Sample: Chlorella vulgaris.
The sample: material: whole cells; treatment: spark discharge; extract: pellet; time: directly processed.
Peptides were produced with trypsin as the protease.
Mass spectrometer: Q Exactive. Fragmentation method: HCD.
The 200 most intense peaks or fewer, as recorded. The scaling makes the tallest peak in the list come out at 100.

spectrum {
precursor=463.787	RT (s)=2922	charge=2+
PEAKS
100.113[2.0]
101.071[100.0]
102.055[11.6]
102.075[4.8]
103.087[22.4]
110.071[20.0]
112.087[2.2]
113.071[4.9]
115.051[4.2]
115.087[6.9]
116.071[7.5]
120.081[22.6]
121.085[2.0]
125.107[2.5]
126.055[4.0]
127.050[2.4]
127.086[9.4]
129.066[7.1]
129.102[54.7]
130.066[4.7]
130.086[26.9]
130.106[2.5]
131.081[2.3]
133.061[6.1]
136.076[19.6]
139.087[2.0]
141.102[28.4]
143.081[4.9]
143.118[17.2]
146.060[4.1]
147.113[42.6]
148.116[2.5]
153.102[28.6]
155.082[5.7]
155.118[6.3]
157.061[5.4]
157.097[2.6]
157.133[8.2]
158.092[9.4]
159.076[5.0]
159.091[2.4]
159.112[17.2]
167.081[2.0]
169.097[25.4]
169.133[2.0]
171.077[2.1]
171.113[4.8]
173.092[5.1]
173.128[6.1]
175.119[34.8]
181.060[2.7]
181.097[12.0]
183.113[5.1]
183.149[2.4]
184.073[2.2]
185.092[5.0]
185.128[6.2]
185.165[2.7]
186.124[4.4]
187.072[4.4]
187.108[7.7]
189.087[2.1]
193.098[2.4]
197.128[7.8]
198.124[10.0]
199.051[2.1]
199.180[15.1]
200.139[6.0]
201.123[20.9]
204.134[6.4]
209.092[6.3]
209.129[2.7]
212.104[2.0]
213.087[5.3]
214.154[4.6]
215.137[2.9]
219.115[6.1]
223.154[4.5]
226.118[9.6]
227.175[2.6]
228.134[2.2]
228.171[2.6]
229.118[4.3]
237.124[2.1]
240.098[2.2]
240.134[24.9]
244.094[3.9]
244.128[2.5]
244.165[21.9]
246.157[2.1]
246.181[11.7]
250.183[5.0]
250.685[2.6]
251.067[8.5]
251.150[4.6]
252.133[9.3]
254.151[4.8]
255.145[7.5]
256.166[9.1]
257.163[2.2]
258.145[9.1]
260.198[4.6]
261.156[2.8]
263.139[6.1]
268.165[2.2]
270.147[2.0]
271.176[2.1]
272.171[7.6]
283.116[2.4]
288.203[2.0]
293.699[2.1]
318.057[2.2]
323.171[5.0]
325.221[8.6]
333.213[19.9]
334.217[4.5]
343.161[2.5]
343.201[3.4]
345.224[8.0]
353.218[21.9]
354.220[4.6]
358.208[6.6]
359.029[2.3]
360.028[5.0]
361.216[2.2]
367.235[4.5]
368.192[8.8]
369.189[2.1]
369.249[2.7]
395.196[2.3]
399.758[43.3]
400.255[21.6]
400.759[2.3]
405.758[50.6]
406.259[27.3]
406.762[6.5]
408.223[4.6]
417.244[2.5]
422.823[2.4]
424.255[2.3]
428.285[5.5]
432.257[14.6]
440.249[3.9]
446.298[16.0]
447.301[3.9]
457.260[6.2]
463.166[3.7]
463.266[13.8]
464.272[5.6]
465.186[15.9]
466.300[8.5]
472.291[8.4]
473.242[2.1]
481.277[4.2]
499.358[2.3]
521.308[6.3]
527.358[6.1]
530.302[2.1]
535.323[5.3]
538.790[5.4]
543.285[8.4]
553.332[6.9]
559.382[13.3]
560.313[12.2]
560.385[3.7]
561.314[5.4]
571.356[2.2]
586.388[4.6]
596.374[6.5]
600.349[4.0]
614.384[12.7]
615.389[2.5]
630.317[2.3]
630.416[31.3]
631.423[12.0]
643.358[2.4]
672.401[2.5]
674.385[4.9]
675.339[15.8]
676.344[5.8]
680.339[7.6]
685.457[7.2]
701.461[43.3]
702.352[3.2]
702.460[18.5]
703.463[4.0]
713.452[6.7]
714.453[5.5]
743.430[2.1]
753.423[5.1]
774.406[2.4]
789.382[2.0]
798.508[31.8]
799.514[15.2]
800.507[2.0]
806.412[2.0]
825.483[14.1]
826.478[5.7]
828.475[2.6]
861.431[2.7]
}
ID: [+57.0215]-APAAIISVK (prob. 85%)
Mods: carbamidomethylation on the N-terminus
Formula: C42H75N11O12
Calculated monoisotopic mass: 925.5597 Da
Bonds covered: 8 of 8
Protein: phosphopyruvate hydratase (D9Q98_009541, A0A9D4TFD6)
Species: Chlorella vulgaris
Neutral mass: 925.559 Da
Stretches of unproven order: none
Explained peaks: a1 at 101.071 | a1+i at 102.075 | b1 at 129.066 | y1-H2O at 129.102 | y1-NH3 at 130.086 | y1-H2O+i at 130.106 | y1 at 147.113 | y1+i at 148.116 | a2 at 198.124 | y4-NH3^2 at 215.137 | b2 at 226.118 | y2-H2O at 228.171 | internal PAA at 240.134 | y2 at 246.181 | internal AAI at 256.166 | y3 at 333.213 | y3+i at 334.217 | internal PAAI at 353.218 | internal PAAI+i at 354.220 | b4 at 368.192 | internal AAII at 369.249 | y8^2 at 399.758 | y8^2+i at 400.255 | y8^2+2i at 400.759 | y4-H2O at 428.285 | y4 at 446.298 | y4+i at 447.301 | internal PAAII at 466.300 | b5 at 481.277 | internal PAAIIS at 553.332 | y5 at 559.382 | y5+i at 560.385 | y6 at 630.416 | y6+i at 631.423 | y7 at 701.461 | y7+i at 702.460 | y7+2i at 703.463 | y8 at 798.508 | y8+i at 799.514